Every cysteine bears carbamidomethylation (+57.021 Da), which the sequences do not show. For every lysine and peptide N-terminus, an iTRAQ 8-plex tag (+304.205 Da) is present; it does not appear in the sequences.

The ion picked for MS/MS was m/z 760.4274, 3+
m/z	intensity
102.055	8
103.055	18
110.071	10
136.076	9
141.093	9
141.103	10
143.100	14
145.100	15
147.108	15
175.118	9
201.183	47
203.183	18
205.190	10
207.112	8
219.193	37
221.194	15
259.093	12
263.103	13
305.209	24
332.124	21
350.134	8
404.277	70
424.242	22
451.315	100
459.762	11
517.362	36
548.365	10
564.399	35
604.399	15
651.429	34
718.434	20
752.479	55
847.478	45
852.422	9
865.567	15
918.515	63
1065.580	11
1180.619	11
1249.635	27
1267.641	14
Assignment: VLSNEAFDSFLTSIK
Probability correct: 99%
Modified residues: only the fixed ones | Elemental formula: C90[13C]14H167N23[15N]2O31 | Error: -2.9 ppm | Matched intensity: 67% | From protein: At4g15545-like C-terminal domain-containing protein (PCOR1329_LOCUS35586, A0ABN9T537) | Position in protein: 357-371
Peak labels: 102.055 (imm E), 263.103 (FD internal), 305.209 (cleaved tag), 332.124 (FDS-H2O internal), 350.134 (FDS internal), 404.277 (b_1), 451.315 (y_1), 517.362 (b_2), 564.399 (y_2), 604.399 (b_3), 651.429 (y_3), 718.434 (b_4), 752.479 (y_4), 847.478 (b_5), 865.567 (y_5), 918.515 (b_6), 1065.580 (b_7), 1180.619 (b_8), 1249.635 (b_9-H2O), 1267.641 (b_9)

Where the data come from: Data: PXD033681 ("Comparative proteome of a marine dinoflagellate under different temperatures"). The sample was sourced from Prorocentrum donghaiense. Recorded for this sample: material: cells; medium: K medium in filtered seawater (30 psu); itraq mix: 19, 22, 25 and 28 °C, two biological replicates each. The proteins were cleaved with trypsin. Instrument: Q Exactive; fragmentation: HCD.